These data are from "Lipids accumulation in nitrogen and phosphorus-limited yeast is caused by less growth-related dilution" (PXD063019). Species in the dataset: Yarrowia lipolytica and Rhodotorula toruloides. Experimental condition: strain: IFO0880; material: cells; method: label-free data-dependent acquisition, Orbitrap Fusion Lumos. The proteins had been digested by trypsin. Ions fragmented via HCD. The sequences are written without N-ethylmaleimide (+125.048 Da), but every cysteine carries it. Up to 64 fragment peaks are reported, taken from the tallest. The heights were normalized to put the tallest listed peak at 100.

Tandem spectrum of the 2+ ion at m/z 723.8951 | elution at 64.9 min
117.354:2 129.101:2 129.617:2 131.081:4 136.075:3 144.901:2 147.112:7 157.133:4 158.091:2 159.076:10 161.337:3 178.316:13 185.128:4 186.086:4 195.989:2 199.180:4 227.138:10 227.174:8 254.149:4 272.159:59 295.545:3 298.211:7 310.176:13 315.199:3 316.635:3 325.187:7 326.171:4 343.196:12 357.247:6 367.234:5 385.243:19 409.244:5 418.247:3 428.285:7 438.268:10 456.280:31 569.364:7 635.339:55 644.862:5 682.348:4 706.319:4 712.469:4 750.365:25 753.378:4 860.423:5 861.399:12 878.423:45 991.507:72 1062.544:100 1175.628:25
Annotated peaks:
ion	m/z
y1 +K	147.112
y2 +Y	310.176
y3 +V	409.244
y5 +PE	635.339
y6 +D	750.365
y7 +Q	878.423
y8 +I	991.507
y9 +A	1062.544
y10 +L	1175.628
y11 2+ +L	644.862
b2 +SA	159.076
b3 +L	272.159
b4 +L	385.243
b5 +A	456.280
b6 +I	569.364
y1-H2O	129.101
y7-NH3	861.399
b3-H2O	254.149
b4-H2O	367.234
b5-H2O	438.268
a2	131.081
a4	357.247
a5	428.285
int. AL-CO	157.133
int. AL	185.128
int. LL-CO	199.180
int. LL	227.174
int. ALL	298.211
int. PEV	326.171
imm(Y)	136.075
Candidate: SALLAIQDPEVYK - confident, 99%
Theoretical neutral mass: 1445.7766 Da
Precursor error: -0.7 ppm
Explained intensity: 86%
Cleavages seen: 10 of 12
Precursor neutral mass: 1445.776 Da
Order taken from the database: S1-A2, P9-E10